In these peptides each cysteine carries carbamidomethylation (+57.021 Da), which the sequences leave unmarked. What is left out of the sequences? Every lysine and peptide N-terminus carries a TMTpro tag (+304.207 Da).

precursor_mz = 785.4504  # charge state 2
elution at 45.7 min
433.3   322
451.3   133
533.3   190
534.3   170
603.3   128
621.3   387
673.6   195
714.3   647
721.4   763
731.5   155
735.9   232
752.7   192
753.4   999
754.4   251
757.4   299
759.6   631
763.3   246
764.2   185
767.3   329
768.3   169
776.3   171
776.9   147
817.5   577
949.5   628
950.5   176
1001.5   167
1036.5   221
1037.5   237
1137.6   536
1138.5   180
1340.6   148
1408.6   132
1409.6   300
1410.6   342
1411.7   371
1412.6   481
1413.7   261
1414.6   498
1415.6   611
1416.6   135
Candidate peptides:
1) QTSPVPSPLSPR (strong, 90%)
Modifications: only the fixed ones
Precursor error: +1.0 ppm
Explained intensity: 38%
Bond coverage: 5 of 11
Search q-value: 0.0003
Species: Homo sapiens
Measured neutral mass: 1568.886 Da
Stretches of unproven order: P4-V5, P6-S7, P8-R12
Peak identities: 433.3 b1, 534.3 b2, 603.3 b3-H2O, 621.3 b3, 753.4 y7, 754.4 y7 iso1, 776.3 precursor-H2O²⁺, 817.5 b5, 949.5 y9, 950.5 y9 iso1, 1001.5 b7, 1036.5 y10, 1137.6 y11, 1138.5 y11 iso1

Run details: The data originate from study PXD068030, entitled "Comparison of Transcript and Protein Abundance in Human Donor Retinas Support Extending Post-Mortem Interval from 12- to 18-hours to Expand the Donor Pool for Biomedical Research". Sample species: Homo sapiens. Sample conditions: material: retina (macular punch inferior to fovea); mixed in multiplex: post-mortem interval 12 h and 18 h, 7 donors; fraction: high pH fraction 23% acetonitrile. For digestion, trypsin was used. Which instrument and fragmentation? Orbitrap Eclipse and CID. Expect fragment mass errors of up to 0.5 m/z.